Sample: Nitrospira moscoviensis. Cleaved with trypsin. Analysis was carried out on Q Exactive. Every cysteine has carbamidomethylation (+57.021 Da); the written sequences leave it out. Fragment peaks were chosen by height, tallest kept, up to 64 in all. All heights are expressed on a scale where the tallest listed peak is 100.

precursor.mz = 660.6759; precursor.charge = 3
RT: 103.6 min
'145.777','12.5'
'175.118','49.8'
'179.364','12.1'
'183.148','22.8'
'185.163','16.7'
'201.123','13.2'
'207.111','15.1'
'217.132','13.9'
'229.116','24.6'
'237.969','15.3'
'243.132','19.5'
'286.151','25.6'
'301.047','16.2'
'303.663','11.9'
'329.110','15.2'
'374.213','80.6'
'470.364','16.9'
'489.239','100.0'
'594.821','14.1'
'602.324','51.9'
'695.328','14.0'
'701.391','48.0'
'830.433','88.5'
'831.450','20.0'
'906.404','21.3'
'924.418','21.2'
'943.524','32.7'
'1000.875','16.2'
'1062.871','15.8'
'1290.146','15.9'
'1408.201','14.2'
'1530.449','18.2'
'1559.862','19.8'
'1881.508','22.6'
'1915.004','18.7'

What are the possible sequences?
#1 FSFQQGAASLLEVLDAQR (confidence 99%)

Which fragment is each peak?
{"y1": 175.118, "int SL": 201.123, "a2": 207.111, "int EV": 229.116, "int LE": 243.132, "y2-NH3": 286.151, "y3": 374.213, "y4": 489.239, "y5": 602.324, "y6": 701.391, "y7": 830.433, "b9-H2O": 906.404, "b9": 924.418, "y8": 943.524}

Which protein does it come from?
Putative Heavy metal efflux system, outer membrane lipoprotein (NITMOv2_2614, A0A0K2GEK0), residues 377 to 394.

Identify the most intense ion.
The identity of the m/z 489.239 peak is y4: the last 4 residues (DAQR), charge 1+.

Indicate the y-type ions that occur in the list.
y1, y3, y4, y5, y6, y7 and y8.